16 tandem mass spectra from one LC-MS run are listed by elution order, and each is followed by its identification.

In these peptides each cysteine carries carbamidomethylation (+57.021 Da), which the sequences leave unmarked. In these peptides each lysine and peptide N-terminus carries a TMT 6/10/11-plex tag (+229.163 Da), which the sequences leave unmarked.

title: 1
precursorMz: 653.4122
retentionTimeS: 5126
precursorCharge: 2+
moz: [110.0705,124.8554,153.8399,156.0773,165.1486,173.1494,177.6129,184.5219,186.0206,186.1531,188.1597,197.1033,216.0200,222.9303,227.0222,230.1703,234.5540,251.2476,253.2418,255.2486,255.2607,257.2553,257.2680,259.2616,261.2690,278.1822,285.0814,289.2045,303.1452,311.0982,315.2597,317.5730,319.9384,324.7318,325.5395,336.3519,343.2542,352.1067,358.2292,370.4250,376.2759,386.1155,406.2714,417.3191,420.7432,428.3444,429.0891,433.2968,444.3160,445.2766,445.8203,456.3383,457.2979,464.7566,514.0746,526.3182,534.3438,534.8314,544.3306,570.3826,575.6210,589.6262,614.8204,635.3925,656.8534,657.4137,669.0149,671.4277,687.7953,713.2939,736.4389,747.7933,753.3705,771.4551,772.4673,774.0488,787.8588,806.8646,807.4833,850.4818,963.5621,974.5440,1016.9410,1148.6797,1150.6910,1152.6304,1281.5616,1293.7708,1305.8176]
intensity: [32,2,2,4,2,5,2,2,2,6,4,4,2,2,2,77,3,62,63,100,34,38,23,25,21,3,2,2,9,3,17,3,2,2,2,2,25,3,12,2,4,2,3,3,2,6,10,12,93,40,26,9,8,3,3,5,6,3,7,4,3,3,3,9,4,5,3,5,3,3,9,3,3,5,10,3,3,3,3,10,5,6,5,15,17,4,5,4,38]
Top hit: LINTTTGK (90%)
Labelled peaks: 230.1703 intact tag, 1305.8176 precursor+, 343.2542 b1+, 315.2597 a1+, 433.2968 y2+, 850.4818 y6+, 456.3383 b2+, 736.4389 y5+, 635.3925 y4+, 534.3438 y3+, 428.3444 a2+, 963.5621 y7+, 671.4277 b4+, 570.3826 b3+, 376.2759 y1+

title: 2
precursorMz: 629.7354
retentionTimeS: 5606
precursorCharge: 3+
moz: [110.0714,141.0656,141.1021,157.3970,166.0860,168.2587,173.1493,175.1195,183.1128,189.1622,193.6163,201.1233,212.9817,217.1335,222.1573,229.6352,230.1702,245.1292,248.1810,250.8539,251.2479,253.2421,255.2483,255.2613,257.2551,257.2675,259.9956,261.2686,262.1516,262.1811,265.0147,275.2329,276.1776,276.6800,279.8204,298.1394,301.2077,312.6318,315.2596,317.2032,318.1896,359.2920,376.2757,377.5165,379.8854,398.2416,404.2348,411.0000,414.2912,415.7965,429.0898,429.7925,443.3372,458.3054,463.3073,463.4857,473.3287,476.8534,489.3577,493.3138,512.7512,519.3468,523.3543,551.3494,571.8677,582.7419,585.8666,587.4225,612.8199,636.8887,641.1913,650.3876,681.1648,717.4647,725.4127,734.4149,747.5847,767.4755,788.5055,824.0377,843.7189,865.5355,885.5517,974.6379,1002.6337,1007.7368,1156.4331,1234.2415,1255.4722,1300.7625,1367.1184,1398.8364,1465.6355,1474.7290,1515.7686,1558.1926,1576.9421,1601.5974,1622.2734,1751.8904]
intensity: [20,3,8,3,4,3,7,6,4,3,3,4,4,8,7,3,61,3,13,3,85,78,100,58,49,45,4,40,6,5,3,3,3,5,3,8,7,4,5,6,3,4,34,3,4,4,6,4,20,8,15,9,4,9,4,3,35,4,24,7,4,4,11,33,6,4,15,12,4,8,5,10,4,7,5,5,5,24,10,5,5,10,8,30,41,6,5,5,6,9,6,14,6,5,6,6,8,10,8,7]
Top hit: KLGTGSPAEVLK (99%)
Labelled peaks: 230.1702 intact tag, 1002.6337 b6+, 376.2757 y1+, 974.6379 a6+, 489.3577 y2+, 585.8666 b8++, 1398.8364 b10+, 587.4225 b1+, 650.3876 b9++, 788.5055 y5+, 458.3054 b5++, 429.7925 b4++, 1300.7625 y11+, 885.5517 y6+, 717.4647 y4+, 493.3138 b6-NH3++

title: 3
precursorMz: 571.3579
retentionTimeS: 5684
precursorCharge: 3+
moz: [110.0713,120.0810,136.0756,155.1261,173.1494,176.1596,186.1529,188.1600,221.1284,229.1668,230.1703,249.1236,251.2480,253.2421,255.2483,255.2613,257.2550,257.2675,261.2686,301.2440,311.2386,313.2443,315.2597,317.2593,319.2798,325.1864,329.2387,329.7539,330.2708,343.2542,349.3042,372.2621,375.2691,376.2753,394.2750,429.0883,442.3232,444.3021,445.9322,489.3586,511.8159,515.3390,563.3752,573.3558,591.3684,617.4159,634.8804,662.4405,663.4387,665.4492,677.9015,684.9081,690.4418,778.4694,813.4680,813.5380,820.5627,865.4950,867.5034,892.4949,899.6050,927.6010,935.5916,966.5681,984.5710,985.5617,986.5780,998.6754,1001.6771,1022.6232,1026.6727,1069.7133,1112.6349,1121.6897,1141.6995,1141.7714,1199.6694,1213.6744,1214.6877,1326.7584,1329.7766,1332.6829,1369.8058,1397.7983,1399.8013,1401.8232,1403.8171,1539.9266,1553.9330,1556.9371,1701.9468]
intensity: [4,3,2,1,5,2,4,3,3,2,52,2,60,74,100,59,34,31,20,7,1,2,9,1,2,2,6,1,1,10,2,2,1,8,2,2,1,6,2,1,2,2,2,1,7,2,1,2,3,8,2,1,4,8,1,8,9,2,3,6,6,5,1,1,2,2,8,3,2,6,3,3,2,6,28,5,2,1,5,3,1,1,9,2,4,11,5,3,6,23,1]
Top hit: LTFVSDSKK (90%)
Labelled peaks: 230.1703 intact tag, 343.2542 b1+, 820.5627 y3+, 1369.8058 y8+, 315.2597 a1+, 376.2753 y1+, 591.3684 b3+, 444.3021 b2+, 892.4949 b6+, 1022.6232 y5+, 1121.6897 y6+, 690.4418 b4+, 120.0810 immonium F, 511.8159 y5++, 563.3752 a3+, 662.4405 a4+, 573.3558 b3-H2O+, 634.8804 y7++, 935.5916 y4+

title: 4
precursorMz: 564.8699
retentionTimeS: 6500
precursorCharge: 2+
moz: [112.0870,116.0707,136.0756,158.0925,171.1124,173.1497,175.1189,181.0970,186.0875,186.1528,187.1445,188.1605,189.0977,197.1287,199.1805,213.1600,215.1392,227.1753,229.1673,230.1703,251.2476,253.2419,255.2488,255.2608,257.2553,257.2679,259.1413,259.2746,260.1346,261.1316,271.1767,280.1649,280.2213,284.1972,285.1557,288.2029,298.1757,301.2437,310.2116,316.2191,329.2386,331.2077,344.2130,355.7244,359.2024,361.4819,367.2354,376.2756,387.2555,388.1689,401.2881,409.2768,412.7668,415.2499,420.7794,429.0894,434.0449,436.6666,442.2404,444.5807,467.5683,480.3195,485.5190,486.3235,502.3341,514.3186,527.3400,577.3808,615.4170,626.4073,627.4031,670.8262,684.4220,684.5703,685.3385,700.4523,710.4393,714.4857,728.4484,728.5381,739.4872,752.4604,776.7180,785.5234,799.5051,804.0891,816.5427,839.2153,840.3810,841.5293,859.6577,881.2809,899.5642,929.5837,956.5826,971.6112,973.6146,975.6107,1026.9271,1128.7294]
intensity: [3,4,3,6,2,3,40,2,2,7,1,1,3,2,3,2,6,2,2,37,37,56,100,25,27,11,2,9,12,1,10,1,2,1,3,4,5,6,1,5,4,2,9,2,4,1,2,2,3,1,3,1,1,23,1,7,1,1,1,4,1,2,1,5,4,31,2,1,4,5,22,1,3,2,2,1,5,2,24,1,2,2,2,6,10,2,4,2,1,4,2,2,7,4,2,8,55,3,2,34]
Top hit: NAVITLIR (99%)
Labelled peaks: 175.1189 y1+, 230.1703 intact tag, 1128.7294 precursor+, 514.3186 b3+, 728.4484 b5+, 415.2499 b2+, 627.4031 b4+, 271.1767 y2-NH3+, 344.2130 b1+, 158.0925 y1-NH3+, 785.5234 y7+, 710.4393 b5-H2O+, 316.2191 a1+, 486.3235 a3+, 288.2029 y2+, 841.5293 b6+, 502.3341 y4+, 615.4170 y5+, 387.2555 a2+, 112.0870 immonium R-NH3, 401.2881 y3+, 714.4857 y6+, 700.4523 a5+, 284.1972 int AVI

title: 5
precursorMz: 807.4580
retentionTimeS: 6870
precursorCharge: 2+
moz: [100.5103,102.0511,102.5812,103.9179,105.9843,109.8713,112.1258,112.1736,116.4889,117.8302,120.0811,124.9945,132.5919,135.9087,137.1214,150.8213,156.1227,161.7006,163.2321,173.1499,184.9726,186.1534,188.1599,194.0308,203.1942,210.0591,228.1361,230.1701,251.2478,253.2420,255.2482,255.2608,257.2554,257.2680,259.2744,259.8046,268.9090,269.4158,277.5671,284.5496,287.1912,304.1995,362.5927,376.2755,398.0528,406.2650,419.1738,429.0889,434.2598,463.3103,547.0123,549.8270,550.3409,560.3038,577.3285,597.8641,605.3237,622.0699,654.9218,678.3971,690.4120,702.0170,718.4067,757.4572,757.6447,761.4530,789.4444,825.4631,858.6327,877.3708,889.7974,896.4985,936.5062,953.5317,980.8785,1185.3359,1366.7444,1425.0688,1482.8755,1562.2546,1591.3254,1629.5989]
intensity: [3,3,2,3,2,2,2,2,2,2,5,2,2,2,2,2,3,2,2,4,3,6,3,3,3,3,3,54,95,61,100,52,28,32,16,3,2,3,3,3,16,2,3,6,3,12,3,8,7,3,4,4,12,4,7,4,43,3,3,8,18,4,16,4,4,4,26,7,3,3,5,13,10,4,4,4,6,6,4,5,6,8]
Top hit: GFGNIAFQSSK (99%)
Labelled peaks: 230.1701 intact tag, 605.3237 b4+, 789.4444 b6+, 690.4120 a5+, 718.4067 b5+, 287.1912 b1+, 896.4985 y6+, 550.3409 y3+, 406.2650 a2+, 936.5062 b7+, 678.3971 y4+, 434.2598 b2+, 825.4631 y5+, 577.3285 a4+, 376.2755 y1+, 120.0811 immonium F, 761.4530 a6+, 463.3103 y2+

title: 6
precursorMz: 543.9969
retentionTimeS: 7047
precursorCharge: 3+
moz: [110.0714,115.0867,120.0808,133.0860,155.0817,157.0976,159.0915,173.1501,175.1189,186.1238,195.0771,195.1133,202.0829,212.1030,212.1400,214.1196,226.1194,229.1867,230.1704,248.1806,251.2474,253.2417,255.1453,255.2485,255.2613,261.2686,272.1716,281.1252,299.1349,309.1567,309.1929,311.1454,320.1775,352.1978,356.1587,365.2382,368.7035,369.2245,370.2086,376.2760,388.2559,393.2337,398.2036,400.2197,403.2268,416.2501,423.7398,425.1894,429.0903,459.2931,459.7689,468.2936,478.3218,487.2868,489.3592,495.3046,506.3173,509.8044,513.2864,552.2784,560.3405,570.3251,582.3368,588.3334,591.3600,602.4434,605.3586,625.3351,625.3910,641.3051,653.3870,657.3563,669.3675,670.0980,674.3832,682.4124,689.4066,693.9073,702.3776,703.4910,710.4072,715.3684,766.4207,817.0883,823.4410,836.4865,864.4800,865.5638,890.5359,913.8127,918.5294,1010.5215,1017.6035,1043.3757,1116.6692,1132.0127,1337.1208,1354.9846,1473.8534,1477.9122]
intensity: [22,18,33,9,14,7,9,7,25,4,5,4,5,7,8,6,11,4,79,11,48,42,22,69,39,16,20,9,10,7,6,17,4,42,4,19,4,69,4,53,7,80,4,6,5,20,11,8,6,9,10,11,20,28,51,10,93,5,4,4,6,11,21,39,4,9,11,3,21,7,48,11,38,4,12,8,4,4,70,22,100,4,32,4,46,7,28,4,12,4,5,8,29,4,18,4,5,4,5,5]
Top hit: WATNPQTIIK (99%)
Labelled peaks: 230.1704 intact tag, 702.3776 b4+, 376.2760 y1+, 489.3592 y2+, 588.3334 b3+, 487.2868 b2+, 703.4910 y4+, 416.2501 b1+, 674.3832 a4+, 570.3251 b3-H2O+, 459.2931 a2+, 602.4434 y3+, 159.0915 immonium W, 1010.5215 b7-H2O+, 388.2559 a1+, 560.3405 a3+
Looks chimeric with: YLFGPGPSNVPPR (3+, m/z 543.97): 175.1189 y1+, 272.1716 y2+, 369.2245 y3+, 468.2936 y4+, 506.3173 b2+, 582.3368 y5+, 653.3870 b3+, 669.3675 y6+, 710.4072 b4+, 766.4207 y7+, 823.4410 y8+, 864.4800 b6+

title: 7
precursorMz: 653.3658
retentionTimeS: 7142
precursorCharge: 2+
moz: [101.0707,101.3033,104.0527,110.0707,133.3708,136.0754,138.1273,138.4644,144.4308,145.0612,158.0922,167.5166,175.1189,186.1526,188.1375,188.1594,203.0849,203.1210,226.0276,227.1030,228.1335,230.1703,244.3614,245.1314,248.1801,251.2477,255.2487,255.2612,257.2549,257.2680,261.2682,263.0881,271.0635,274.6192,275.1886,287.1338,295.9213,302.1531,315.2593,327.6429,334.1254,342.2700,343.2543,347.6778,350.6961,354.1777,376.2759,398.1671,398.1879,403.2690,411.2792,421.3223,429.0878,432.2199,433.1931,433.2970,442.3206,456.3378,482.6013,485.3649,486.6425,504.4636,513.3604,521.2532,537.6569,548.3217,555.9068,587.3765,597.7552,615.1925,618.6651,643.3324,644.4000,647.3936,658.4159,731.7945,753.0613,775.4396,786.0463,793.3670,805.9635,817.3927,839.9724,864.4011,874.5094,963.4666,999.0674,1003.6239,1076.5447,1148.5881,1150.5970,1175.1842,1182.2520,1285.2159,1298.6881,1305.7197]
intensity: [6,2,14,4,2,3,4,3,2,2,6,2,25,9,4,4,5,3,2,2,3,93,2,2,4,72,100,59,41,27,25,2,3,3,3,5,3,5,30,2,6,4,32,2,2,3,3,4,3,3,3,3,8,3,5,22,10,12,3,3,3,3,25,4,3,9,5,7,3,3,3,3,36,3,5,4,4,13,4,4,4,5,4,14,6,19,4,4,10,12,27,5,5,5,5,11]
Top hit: LVAMMVQER (99%)
Labelled peaks: 230.1703 intact tag, 644.4000 b4+, 343.2543 b1+, 315.2593 a1+, 175.1189 y1+, 513.3604 b3+, 963.4666 y8+, 104.0527 immonium M, 864.4011 y7+, 775.4396 b5+, 1305.7197 precursor+, 442.3206 b2+, 874.5094 b6+, 334.1254 int AMM, 158.0922 y1-NH3+, 101.0707 immonium Q, 302.1531 int VAM, 433.1931 int VAMM, 287.1338 y2-NH3+, 793.3670 y6+, 485.3649 a3+, 432.2199 y3+

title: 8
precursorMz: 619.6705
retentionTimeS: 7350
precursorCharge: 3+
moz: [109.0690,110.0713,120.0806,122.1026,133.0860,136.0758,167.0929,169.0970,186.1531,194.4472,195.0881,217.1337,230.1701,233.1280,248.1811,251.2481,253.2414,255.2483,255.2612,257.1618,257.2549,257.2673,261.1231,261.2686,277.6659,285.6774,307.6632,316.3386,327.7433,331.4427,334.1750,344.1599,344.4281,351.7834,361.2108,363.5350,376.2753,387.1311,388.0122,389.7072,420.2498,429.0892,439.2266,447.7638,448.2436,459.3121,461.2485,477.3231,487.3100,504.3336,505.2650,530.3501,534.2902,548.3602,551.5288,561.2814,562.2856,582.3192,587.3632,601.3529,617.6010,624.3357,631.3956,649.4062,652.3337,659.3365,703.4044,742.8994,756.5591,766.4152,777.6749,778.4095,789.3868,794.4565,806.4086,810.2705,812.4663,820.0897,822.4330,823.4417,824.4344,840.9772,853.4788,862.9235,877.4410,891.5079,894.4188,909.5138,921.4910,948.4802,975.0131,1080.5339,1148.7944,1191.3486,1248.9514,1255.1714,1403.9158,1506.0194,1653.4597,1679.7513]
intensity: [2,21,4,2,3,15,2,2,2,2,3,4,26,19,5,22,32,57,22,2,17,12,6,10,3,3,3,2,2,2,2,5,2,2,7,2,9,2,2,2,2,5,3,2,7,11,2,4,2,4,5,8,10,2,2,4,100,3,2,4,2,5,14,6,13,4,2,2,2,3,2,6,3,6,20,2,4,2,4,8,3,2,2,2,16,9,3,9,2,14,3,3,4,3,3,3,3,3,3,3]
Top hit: MSNPFAAPYTATK (99%)
Labelled peaks: 562.2856 b3+, 230.1701 intact tag, 806.4086 b5+, 877.4410 b6+, 136.0758 immonium Y, 631.3956 y4-H2O+, 948.4802 b7+, 459.3121 y2-H2O+, 534.2902 a3+, 891.5079 y6-H2O+, 376.2753 y1+, 909.5138 y6+, 530.3501 y3-H2O+, 361.2108 b1+, 448.2436 b2+, 794.4565 y5-H2O+, 778.4095 a5+, 649.4062 y4+, 659.3365 b4+, 120.0806 immonium F, 812.4663 y5+, 477.3231 y2+, 789.3868 b5-NH3+, 420.2498 a2+, 548.3602 y3+

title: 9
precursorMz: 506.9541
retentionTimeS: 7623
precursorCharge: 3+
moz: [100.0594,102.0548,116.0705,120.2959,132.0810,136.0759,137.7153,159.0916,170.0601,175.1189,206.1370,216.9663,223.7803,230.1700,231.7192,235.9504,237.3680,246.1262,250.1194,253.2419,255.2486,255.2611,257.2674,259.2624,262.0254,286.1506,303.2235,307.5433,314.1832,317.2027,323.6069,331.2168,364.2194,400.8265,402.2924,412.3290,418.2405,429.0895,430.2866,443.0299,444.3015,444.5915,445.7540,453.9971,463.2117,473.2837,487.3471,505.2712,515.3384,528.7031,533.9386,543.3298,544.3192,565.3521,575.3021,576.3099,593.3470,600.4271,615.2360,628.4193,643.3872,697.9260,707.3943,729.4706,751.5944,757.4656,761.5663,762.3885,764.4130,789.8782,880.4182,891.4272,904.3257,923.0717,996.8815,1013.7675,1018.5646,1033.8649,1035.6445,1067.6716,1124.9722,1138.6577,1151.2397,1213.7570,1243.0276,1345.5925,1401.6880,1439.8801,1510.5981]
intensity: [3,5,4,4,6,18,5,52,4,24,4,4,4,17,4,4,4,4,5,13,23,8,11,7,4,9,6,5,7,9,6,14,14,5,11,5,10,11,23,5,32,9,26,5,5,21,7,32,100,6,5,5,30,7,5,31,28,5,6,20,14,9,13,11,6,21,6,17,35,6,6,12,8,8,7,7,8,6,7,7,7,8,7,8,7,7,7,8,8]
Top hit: TLAIEWASSGVR (99%)
Labelled peaks: 515.3384 b3+, 159.0916 immonium W, 444.3015 b2+, 505.2712 y5+, 576.3099 y6+, 175.1189 y1+, 757.4656 b5+, 628.4193 b4+, 762.3885 y7+, 230.1700 intact tag, 331.2168 b1+, 891.4272 y8+, 729.4706 a5+, 418.2405 y4+, 487.3471 a3+, 314.1832 y3-NH3+, 303.2235 a1+, 600.4271 a4+, 102.0548 immonium E

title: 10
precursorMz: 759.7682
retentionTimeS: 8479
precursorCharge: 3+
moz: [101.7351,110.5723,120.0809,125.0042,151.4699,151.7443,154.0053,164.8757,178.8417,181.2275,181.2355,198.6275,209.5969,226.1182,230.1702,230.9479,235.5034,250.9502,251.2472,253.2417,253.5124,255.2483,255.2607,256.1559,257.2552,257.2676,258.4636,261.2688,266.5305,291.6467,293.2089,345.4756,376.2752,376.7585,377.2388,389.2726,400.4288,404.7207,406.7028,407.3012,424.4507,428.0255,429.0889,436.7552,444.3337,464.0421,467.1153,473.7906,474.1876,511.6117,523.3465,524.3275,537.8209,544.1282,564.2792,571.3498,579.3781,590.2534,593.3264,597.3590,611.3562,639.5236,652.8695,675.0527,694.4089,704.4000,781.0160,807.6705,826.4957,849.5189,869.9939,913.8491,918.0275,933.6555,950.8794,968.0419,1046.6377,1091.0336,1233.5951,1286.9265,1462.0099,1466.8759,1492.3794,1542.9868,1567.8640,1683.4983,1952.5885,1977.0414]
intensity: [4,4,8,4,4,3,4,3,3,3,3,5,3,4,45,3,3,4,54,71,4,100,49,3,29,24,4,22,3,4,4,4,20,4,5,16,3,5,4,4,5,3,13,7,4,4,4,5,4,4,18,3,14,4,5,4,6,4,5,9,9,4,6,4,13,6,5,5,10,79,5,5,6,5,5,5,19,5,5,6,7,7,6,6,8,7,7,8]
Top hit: FKDPQFTEGFVFK (99%)
Labelled peaks: 849.5189 b3+, 230.1702 intact tag, 376.2752 y1+, 523.3465 y2+, 537.8209 b5++, 826.4957 y5+, 611.3562 b6++, 120.0809 immonium F, 652.8695 b7-H2O++, 377.2388 b1+, 473.7906 b4++, 593.3264 y8-H2O++

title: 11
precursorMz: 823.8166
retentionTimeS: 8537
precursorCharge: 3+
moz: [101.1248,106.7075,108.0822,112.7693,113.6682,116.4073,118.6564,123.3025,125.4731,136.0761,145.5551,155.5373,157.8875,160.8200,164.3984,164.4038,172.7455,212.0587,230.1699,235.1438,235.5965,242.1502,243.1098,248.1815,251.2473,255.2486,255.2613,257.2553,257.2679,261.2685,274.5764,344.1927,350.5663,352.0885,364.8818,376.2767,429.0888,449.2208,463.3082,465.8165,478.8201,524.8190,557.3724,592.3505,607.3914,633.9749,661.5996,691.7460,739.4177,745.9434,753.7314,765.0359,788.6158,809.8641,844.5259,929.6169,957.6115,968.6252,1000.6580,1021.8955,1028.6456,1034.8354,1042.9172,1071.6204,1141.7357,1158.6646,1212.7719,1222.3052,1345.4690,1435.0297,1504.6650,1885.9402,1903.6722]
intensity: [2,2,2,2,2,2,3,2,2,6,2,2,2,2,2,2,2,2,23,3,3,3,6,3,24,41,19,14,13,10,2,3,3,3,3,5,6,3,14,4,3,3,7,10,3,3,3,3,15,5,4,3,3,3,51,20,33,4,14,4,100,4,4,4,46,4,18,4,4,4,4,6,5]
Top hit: KEQLAIAYNQLFESK (99%)
Labelled peaks: 1028.6456 b5+, 844.5259 b3+, 1141.7357 b6+, 957.6115 b4+, 230.1699 intact tag, 929.6169 a4+, 1212.7719 b7+, 739.4177 y4+, 463.3082 y2+, 1000.6580 a5+, 592.3505 y3+, 136.0761 immonium Y, 243.1098 int NQ, 376.2767 y1+, 242.1502 int QL

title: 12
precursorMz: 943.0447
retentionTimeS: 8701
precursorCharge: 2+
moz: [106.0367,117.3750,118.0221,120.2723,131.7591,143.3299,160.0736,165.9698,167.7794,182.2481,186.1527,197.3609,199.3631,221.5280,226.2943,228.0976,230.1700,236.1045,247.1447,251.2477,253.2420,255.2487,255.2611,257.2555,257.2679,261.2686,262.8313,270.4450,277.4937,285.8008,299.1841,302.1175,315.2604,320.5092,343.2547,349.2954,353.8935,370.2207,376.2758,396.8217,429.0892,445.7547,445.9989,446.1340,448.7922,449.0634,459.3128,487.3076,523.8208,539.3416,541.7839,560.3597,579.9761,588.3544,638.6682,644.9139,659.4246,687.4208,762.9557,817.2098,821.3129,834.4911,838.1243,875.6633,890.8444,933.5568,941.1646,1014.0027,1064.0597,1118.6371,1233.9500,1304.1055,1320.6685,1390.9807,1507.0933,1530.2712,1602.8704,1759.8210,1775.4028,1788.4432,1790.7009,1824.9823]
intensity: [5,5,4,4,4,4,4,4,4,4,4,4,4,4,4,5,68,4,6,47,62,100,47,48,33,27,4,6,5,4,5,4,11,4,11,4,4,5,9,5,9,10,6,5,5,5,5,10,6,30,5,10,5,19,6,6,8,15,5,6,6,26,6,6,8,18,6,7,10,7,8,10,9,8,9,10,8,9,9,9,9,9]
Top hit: IGSTVFVANLDYK (99%)
Labelled peaks: 230.1700 intact tag, 539.3416 y2+, 834.4911 b6+, 588.3544 b4+, 933.5568 b7+, 687.4208 b5+, 315.2604 a1+, 343.2547 b1+, 487.3076 b3+, 560.3597 a4+, 376.2758 y1+, 659.4246 a5+, 1118.6371 b9+, 459.3128 a3+

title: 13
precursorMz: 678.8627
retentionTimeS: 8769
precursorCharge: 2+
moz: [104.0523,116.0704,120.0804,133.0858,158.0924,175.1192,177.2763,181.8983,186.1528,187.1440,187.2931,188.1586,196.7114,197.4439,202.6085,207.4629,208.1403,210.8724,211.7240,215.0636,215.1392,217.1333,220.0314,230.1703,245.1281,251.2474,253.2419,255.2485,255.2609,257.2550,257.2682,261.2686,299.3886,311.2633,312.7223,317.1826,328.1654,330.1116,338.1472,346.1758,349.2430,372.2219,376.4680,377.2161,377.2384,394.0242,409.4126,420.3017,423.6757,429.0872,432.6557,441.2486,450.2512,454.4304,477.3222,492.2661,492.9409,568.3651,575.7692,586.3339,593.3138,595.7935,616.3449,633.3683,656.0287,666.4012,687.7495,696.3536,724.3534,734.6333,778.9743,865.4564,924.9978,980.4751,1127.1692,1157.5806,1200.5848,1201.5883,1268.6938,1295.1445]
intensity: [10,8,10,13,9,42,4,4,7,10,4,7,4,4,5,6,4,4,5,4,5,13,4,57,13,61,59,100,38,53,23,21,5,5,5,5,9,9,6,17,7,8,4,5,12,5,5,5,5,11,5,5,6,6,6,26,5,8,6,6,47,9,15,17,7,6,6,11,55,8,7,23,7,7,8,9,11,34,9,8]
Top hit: FDTMPFTLR (95%)
Labelled peaks: 230.1703 intact tag, 724.3534 b4+, 593.3138 b3+, 175.1192 y1+, 492.2661 b2+, 865.4564 y7+, 346.1758 int PFT, 633.3683 y5+, 616.3449 y5-NH3+, 377.2384 b1+, 696.3536 a4+, 104.0523 immonium M, 120.0804 immonium F, 158.0924 y1-NH3+, 328.1654 int PFT-H2O, 372.2219 y3-NH3+, 980.4751 y8+, 349.2430 a1+

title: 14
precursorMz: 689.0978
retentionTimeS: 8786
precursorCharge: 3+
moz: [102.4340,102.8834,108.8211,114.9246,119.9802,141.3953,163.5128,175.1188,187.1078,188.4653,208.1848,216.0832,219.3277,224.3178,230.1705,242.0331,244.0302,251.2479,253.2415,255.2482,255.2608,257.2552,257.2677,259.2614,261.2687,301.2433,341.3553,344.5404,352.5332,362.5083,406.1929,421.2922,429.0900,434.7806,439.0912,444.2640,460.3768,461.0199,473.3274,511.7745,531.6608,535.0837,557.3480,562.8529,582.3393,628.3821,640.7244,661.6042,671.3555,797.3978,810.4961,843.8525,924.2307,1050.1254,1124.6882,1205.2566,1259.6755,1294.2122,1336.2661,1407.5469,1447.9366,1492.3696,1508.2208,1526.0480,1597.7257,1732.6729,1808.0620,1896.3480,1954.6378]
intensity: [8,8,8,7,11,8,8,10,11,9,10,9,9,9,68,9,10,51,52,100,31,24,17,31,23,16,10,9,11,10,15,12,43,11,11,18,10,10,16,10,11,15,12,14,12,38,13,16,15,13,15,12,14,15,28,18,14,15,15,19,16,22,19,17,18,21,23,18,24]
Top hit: VDLAVTIPADVLRPK (90%)
Labelled peaks: 230.1705 intact tag, 628.3821 b4+, 1124.6882 y8+, 444.2640 b2+, 301.2433 a1+, 473.3274 y2+, 810.4961 b6-H2O+, 562.8529 y8++, 421.2922 y5++, 557.3480 b3+

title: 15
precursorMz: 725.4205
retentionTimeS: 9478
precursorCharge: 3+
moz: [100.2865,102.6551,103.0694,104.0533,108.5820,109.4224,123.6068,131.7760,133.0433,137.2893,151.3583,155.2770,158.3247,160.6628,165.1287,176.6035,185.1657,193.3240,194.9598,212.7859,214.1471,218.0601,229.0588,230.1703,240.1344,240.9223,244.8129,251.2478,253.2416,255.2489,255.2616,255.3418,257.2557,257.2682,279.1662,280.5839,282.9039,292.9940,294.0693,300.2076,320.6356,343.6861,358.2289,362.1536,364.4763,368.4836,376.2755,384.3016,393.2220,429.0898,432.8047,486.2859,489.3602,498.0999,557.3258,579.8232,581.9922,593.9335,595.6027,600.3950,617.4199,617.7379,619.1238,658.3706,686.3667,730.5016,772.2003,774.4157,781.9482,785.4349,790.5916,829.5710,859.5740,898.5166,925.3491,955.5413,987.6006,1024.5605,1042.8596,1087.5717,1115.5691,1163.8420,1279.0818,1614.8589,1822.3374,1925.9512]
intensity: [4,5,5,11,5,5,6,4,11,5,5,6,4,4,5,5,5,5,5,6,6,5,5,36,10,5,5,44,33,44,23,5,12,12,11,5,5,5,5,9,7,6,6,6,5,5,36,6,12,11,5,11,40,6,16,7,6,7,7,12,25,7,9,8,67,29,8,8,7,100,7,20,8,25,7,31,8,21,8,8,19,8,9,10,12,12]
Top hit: QQAEVLGCMVVIQLK (99%)
Labelled peaks: 785.4349 b5+, 686.3667 b4+, 489.3602 y2+, 230.1703 intact tag, 376.2755 y1+, 955.5413 b7+, 730.5016 y4+, 898.5166 b6+, 617.4199 y3+, 829.5710 y5+, 1115.5691 b8+, 557.3258 b3+, 600.3950 y3-NH3+, 104.0533 immonium M, 133.0433 immonium C(cam), 486.2859 b2+, 1087.5717 a8+, 658.3706 a4+, 358.2289 b1+, 218.0601 int GC

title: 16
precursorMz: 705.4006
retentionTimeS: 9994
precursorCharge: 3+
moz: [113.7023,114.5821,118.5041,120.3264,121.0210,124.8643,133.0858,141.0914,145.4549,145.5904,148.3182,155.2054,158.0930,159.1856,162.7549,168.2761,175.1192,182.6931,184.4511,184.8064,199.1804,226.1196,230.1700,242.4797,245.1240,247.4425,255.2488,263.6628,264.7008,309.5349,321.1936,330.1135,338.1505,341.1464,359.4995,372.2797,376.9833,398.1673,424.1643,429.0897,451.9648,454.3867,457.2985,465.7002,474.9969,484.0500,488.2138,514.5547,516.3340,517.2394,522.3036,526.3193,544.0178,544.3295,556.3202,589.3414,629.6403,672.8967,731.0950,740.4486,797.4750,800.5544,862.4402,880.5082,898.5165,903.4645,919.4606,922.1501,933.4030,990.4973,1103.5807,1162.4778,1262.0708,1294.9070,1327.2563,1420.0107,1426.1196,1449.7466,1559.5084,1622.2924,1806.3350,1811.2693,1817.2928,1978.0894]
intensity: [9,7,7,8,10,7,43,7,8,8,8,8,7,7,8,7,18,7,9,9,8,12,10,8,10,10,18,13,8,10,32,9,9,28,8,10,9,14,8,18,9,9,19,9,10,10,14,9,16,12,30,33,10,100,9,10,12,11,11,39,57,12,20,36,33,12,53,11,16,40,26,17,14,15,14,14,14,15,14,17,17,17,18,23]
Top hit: GLGSPVGTLLAGPQDFISR (99%)
Labelled peaks: 544.3295 b4+, 797.4750 b7+, 919.4606 y8+, 990.4973 y9+, 740.4486 b6+, 880.5082 b8-H2O+, 526.3193 b4-H2O+, 898.5165 b8+, 522.3036 y4+, 341.1464 int PQD, 1103.5807 y10+, 862.4402 y7+, 457.2985 b3+, 175.1192 y1+, 516.3340 a4+, 398.1673 int GPQD, 488.2138 int PQDF, 226.1196 int AGP, 230.1700 intact tag, 245.1240 y2-NH3+, 372.2797 a2+, 158.0930 y1-NH3+

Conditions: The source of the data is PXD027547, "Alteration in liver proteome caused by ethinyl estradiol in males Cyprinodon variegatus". Source species: Cyprinodon variegatus. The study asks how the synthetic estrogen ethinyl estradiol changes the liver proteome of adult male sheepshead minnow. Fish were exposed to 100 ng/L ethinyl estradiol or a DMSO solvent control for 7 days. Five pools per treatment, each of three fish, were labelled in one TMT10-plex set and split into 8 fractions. Protease used: trypsin. Analysis was carried out on LTQ Orbitrap Elite.